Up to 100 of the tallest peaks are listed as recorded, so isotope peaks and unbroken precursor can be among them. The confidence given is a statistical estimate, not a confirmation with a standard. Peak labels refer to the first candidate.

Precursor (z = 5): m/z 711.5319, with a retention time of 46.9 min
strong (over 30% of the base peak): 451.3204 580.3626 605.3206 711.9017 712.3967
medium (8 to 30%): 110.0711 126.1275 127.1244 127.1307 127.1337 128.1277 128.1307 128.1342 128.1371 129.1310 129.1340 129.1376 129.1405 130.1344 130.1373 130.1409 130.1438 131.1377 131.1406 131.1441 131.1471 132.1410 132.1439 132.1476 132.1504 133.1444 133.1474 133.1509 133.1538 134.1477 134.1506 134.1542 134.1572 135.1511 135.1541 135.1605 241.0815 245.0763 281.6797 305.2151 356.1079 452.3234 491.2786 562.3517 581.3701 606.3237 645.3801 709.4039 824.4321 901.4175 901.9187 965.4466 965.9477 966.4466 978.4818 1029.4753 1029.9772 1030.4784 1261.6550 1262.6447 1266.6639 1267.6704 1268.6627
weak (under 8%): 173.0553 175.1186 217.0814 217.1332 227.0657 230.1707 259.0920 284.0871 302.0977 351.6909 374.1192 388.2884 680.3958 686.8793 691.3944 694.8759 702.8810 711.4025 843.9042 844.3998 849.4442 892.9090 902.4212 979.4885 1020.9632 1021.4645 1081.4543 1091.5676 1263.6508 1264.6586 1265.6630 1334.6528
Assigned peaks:
y1 +K[+304.2071]	451.3204
y2 +E	580.3626
y3 +E	709.4039
y4 +D	824.4321
b2 +[+304.2071]-GE	491.2786
b3 +N	605.3206
b5 +PF	849.4442
b6 +E	978.4818
b7 +I	1091.5676
b9 +QD	1334.6528
b12++ +HSQ	843.9042
b13++ +D	901.4175
b14++ +Q	965.4466
b15++ +Q	1029.4753
y2-H2O	562.3517
y2-H2O++	281.6797
y3-H2O	691.3944
b13-NH3++	892.9090
b15-NH3++	1020.9632
int GD	173.0553
int DE-CO	217.0814
int DE-H2O	227.0657
int EE-H2O	241.0815
int DE	245.0763
int EE	259.0920
int EGD-H2O	284.0871
int EGD	302.0977
int DEE-H2O	356.1079
int DEE	374.1192
imm. H	110.0711
cleaved tag	305.2151
reporter	126.1275
reporter	127.1244
reporter	127.1307
reporter	127.1337
reporter	128.1277
reporter	128.1307
reporter	128.1342
reporter	128.1371
reporter	129.1310
reporter	129.1340
reporter	129.1376
reporter	129.1405
reporter	130.1344
reporter	130.1373
reporter	130.1409
reporter	130.1438
reporter	131.1377
reporter	131.1406
reporter	131.1441
reporter	131.1471
reporter	132.1410
reporter	132.1439
reporter	132.1476
reporter	132.1504
reporter	133.1444
reporter	133.1474
reporter	133.1509
reporter	133.1538
reporter	134.1477
reporter	134.1506
reporter	134.1542
reporter	134.1572
reporter	135.1511
reporter	135.1541
reporter	135.1605
y1 iso1	452.3234
y2 iso1	581.3701
b3 iso1	606.3237
b12++ iso1	844.3998
b13++ iso1	901.9187
b13++ iso2	902.4212
b14++ iso1	965.9477
b14++ iso2	966.4466
b6 iso1	979.4885
b15-NH3++ iso1	1021.4645
b15++ iso1	1029.9772
b15++ iso2	1030.4784
Best match: [+304.2071]-GENPFEIQDHSQDQQIEGDEEDEEK[+304.2071]
Reliability: 99%
Mods: a TMTpro tag on the N-terminus and a TMTpro tag on K25
Calculated mass: 3552.6262 Da
Precursor error: -0.9 ppm
Matched intensity: 75%
Backbone bonds with an ion: 14 of 24
Protein match: DBIRD complex subunit ZNF326 (ZNF326, Q5BKZ1)
Protein's organism: Homo sapiens
Neutral mass: 3552.623 Da

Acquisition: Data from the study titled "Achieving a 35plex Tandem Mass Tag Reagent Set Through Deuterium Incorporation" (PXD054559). The sample was sourced from Homo sapiens. Experimental condition: material: cells. Protease for the digest: trypsin. Fragmentation was done with HCD.